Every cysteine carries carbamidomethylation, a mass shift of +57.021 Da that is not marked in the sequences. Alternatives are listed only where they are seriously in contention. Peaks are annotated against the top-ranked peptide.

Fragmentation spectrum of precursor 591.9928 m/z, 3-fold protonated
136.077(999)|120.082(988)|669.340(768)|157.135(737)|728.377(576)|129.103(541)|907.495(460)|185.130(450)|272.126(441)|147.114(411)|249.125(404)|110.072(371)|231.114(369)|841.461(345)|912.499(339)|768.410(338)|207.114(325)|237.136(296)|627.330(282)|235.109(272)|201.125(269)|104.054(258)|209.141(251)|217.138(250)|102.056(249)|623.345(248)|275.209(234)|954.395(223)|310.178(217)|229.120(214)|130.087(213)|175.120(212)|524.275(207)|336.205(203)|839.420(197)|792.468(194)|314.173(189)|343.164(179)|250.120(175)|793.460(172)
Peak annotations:
y1 +K: 147.114
y2 +K: 275.209
y7: 792.468
y8 +D: 907.495
b2 +HV: 237.136
b3 +V: 336.205
b6 +FGE: 669.340
b7 +V: 768.410
y1-H2O: 129.103
y1-NH3: 130.087
a2: 209.141
internal VVD: 314.173
Imm-E: 102.056
Imm-H: 110.072
Imm-F: 120.082
Hits:
* HVVFGEVVDGFDVVKK, probability 99%
Modifications: none
Bonds covered: 8 of 15
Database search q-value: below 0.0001
Neutral mass: 1772.957 Da
Residues the ladder does not order: H1-V2, F4-E6, G10-V14
Probable second peptide in the scan: GDVALTAAYFR/2 at m/z 592.31, with y1 175.120, b3 272.126, b4 343.164, y5 627.330, y6 728.377, y7 841.461, y8 912.499

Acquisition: Species sampled: Candida albicans. Protease used: trypsin. These are HCD spectra acquired on LTQ Orbitrap Elite.